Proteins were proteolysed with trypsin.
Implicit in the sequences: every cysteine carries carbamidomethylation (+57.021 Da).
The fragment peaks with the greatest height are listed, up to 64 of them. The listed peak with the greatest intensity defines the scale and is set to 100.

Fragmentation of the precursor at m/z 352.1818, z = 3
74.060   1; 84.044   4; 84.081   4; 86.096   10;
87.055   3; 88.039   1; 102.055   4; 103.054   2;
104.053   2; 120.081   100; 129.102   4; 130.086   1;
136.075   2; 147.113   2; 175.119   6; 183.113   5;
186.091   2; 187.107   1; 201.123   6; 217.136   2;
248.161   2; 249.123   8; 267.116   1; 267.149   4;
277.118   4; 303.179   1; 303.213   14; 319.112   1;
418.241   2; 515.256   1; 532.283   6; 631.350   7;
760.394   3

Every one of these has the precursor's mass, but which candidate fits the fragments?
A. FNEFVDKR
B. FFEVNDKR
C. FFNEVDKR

B
Matching the b and y ions to the spectrum gives 3 for A, 6 for B and 4 for C.

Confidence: 0.99
Fragment ions: 84.044 is immonium E-18; 84.081 is immonium K-17; 87.055 is immonium N; 88.039 is immonium D; 102.055 is immonium E; 120.081 is immonium F; 175.119 is y1; 249.123 is int FE-28; 267.149 is a2; 277.118 is int FE; 303.213 is y2; 418.241 is y3; 515.256 is y4-17; 532.283 is y4; 631.350 is y5; 760.394 is y6